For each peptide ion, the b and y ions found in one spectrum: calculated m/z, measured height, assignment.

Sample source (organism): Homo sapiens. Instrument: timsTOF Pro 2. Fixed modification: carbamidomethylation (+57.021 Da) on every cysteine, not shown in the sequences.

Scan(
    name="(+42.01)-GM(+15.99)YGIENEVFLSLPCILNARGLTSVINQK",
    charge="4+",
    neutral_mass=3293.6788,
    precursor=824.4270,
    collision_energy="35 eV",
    msms=[(275.1714, 17, "y2"), (389.2143, 27, "y3"), (502.2984, 11, "y4"), (593.8488, 22, "y11(2+)"), (650.8702, 15, "y12(2+)"), (688.3988, 20, "y6"), (707.4122, 16, "y13(2+)"), (763.9543, 16, "y14(2+)"), (843.9696, 21, "y15(2+)"), (892.4960, 100, "y16(2+)"), (949.0380, 15, "y17(2+)"), (959.5520, 10, "y9"), (992.5540, 22, "y18(2+)"), (1049.0961, 19, "y19(2+)"), (1051.4401, 18, "b9"), (1122.6302, 18, "y20(2+)"), (1172.1644, 19, "y21(2+)"), (1236.6858, 13, "y22(2+)"), (1300.7332, 9, "y12")]
)

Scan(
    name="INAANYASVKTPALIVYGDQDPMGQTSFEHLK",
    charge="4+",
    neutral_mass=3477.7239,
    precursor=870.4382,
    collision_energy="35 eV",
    msms=[(526.2984, 66, "y4"), (567.3011, 82, "b11(2+)"), (637.8135, 76, "y11(2+)"), (647.3148, 43, "b6"), (673.3668, 50, "y5"), (707.8881, 94, "b14(2+)"), (718.3519, 36, "b7"), (760.3988, 50, "y6"), (845.3805, 66, "y15(2+)"), (861.4465, 50, "y7"), (895.4960, 72, "b17(2+)"), (926.9122, 69, "y16(2+)"), (976.4464, 98, "y17(2+)"), (981.5202, 49, "b19(2+)"), (1032.9884, 57, "y18(2+)"), (1103.0630, 65, "b21(2+)"), (1217.1096, 100, "b23(2+)"), (1274.6198, 31, "y11")]
)

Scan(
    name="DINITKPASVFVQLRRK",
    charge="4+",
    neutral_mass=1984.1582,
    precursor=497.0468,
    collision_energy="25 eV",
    msms=[(229.1183, 40, "b2"), (400.2667, 41, "y6(2+)"), (473.8009, 20, "y7(2+)"), (523.3351, 36, "y8(2+)"), (557.2930, 32, "b5"), (566.8511, 48, "y9(2+)"), (593.8270, 47, "b11(2+)"), (602.3697, 62, "y10(2+)"), (650.8961, 100, "y11(2+)"), (700.4576, 33, "y5"), (714.9435, 77, "y12(2+)"), (765.4673, 44, "y13(2+)"), (822.0094, 29, "y14(2+)"), (1045.6630, 17, "y8"), (1203.7321, 30, "y10")]
)

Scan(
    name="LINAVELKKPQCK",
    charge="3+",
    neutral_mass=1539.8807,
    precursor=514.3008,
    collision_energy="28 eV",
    msms=[(227.1754, 4, "b2"), (307.1435, 5, "y2"), (341.2183, 3, "b3"), (394.7260, 6, "y6(2+)"), (412.2554, 5, "b4"), (435.2020, 9, "y3"), (451.2680, 9, "y7(2+)"), (511.3239, 6, "b5"), (515.7893, 6, "y8(2+)"), (532.2548, 21, "y4"), (565.3235, 9, "y9(2+)"), (600.8421, 25, "y10(2+)"), (640.3665, 5, "b6"), (657.8635, 100, "y11(2+)"), (660.3497, 18, "y5"), (697.8948, 6, "b12(2+)"), (714.4056, 33, "y12(2+)"), (753.4505, 3, "b7"), (788.4447, 13, "y6"), (901.5288, 4, "y7"), (1030.5714, 5, "y8"), (1129.6398, 2, "y9"), (1200.6769, 2, "y10")]
)

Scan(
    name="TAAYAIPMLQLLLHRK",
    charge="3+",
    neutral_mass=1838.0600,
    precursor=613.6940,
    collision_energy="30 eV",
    msms=[(244.1292, 53, "b3"), (407.1925, 32, "b4"), (440.2728, 49, "y3"), (454.2954, 46, "y7(2+)"), (478.2296, 33, "b5"), (553.3569, 52, "y4"), (576.3577, 57, "y9(2+)"), (591.3137, 21, "b6"), (624.8841, 67, "y10(2+)"), (666.4410, 36, "y5"), (681.4261, 38, "y11(2+)"), (716.9447, 56, "y12(2+)"), (798.4763, 42, "y13(2+)"), (833.9949, 100, "y14(2+)"), (869.5135, 37, "y15(2+)"), (1020.6677, 27, "y8"), (1151.7081, 26, "y9"), (1248.7609, 29, "y10")]
)

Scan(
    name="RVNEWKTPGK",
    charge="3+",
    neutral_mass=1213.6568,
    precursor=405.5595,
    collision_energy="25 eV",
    msms=[(301.1870, 56, "y3"), (370.2197, 66, "b3"), (402.2347, 78, "y4"), (457.7458, 76, "b7(2+)"), (499.2623, 60, "b4"), (530.3297, 81, "y5"), (685.3416, 100, "b5"), (813.4366, 64, "b6"), (914.4843, 65, "b7")]
)